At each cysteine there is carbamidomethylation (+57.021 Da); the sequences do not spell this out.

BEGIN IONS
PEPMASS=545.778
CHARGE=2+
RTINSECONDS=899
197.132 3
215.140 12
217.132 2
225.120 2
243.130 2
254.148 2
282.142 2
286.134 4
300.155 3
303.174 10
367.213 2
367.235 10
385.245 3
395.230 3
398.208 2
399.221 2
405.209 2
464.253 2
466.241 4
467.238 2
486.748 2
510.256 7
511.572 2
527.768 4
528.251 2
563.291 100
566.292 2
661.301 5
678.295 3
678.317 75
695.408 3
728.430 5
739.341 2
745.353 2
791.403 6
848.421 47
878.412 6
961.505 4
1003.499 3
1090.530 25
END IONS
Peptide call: ELGIDPYGAR
Certainty: 0.99
Mods: none
Molecular formula: C48H75N13O16
Bond coverage: 7 of 9
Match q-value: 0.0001
Observed mass: 1089.541 Da
Matched peaks:
215.140: a2
225.120: b2-H2O
243.130: b2
282.142: b3-H2O
300.155: b3
303.174: y3
395.230: b4-H2O
399.221: internal LGID
466.241: y4
510.256: b5-H2O
563.291: y5
661.301: y6-NH3
678.317: y6
791.403: y7
848.421: y8
961.505: y9

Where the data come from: organism=Akkermansia muciniphila ATCC BAA-835. Conditions of this sample: strain: ATCC BAA-835; treatment: monoculture; medium: BHI base medium; material: cell pellet; time: 24 h. Proteins were subjected to digestion with trypsin. Mass spectrometer used: timsTOF Pro.